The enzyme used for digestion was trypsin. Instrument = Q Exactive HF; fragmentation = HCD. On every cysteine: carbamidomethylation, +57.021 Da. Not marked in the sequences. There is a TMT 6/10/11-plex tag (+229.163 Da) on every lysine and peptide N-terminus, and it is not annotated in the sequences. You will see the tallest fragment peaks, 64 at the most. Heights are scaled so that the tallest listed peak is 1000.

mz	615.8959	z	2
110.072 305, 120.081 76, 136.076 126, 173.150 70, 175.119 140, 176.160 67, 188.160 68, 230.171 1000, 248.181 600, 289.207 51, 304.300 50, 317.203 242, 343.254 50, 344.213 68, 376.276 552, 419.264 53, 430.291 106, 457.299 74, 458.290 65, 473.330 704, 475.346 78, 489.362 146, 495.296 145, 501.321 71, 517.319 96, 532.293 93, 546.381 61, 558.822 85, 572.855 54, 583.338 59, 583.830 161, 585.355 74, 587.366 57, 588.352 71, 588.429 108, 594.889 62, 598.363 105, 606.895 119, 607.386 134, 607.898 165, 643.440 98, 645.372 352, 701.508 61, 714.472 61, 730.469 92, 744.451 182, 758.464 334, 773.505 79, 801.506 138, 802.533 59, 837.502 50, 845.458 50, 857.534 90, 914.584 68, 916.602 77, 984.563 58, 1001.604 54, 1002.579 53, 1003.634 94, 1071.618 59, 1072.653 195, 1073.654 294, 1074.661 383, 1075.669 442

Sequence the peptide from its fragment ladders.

The neutral mass of the precursor (m/z 615.8959, 2+) is 1229.777 Da.

Series: y; read from: C-terminus; start: water plus a proton (19.018):
y1 376.276: +357.258 = K(+229.16)
y2 473.330: +97.054 = P
y4 643.440: +170.110 = a gap that may be A + V, or G + L/I (this step gives no order)
y5 714.472: +71.032 = A
y6 801.506: +87.034 = S
y7 914.584: +113.078 = L/I
Whole peptide (MH+) minus the last y ion: 316.20 = S with the terminal +229.16

Reading from the N-terminal end, the b series starts at a proton (1.007):
b1 317.203: +316.196 = S with the terminal +229.16
b2 430.291: +113.088 = L/I
b3 517.319: +87.028 = S
b4 588.352: +71.033 = A
b5 645.372: +57.020 = G
b6 758.464: +113.092 = L/I
Last b ion to MH+ minus water: 454.31 = a gap that may be K(+229.16) + P (this step gives no order)

So the match is SISAGIPK, and its mass works out to 1229.775 Da. Caveat: nothing in these steps tells L from I.

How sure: 0.99
Ions assigned:
whole tag 230.171
a1 289.207
b1 317.203
y1 376.276
b2 430.291
y2 473.330
b3 517.319
b4 588.352
precursor-H2O++ 606.895
precursor-NH3++ 607.386
y4 643.440
b5 645.372
y5 714.472
a6 730.469
b6 758.464
y6 801.506
b7-H2O 837.502
y7 914.584